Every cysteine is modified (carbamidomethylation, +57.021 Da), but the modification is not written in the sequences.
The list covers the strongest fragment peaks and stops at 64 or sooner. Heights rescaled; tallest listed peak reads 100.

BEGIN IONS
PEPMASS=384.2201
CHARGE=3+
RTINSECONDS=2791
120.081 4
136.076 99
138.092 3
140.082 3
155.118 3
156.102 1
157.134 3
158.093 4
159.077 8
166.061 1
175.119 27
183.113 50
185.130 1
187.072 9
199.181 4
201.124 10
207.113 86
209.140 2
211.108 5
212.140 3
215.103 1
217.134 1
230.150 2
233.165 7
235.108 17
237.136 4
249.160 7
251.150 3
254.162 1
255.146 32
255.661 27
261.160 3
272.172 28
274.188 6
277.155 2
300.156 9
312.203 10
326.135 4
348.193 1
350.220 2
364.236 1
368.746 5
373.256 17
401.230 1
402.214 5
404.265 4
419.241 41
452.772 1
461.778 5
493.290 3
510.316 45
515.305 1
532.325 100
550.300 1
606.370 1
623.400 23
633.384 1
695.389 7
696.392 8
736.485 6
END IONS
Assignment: EVDALIHVVR (fairly confident)
Formula: C51H87N15O15; Calculated monoisotopic mass: 1149.6506 Da; Cleavages seen: 8 of 9; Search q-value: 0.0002; Precursor neutral mass: 1149.638 Da; Stretches of unproven order: E1-V2
Identified fragments: 158.09: y1-NH3 | 175.12: y1 | 201.12: a2 | 211.11: b2-H2O | 255.66: y4²⁺ | 274.19: y2 | 300.16: DAL internal | 312.20: y5²⁺ | 326.14: b3-H2O | 350.22: IHV internal | 364.24: LIH internal | 368.75: y6²⁺ | 373.26: y3 | 404.27: y7²⁺ | 452.77: y8-H2O²⁺ | 461.78: y8²⁺ | 493.29: y4-NH3 | 510.32: y4 | 606.37: y5-NH3 | 623.40: y5 | 736.49: y6

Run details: The sample is from Moorella thermoacetica ATCC 39073. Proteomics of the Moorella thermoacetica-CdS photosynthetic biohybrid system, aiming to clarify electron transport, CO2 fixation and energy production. The sample was digested using trypsin. Measured on Orbitrap Fusion Lumos (HCD).